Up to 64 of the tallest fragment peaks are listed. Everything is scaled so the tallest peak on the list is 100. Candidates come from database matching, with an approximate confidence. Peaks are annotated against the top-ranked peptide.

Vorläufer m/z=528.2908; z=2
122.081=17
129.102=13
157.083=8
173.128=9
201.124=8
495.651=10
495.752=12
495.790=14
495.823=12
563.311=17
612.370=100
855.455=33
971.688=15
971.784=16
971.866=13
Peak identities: y1-H2O at 129.102, a2 at 173.128, b2 at 201.124, y6 at 612.370, y8 at 855.455
Proposed peptide: VTNEPPTGIK (uncertain, 60%) or something else (uncertain, 40%)
Measured neutral mass: 1054.567 Da

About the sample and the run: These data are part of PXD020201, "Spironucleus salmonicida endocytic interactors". Species of origin: Spironucleus salmonicida. The sample: extract: native anti-HA co-immunoprecipitation eluate. Cleaved with trypsin. Which instrument? Orbitrap Fusion Lumos.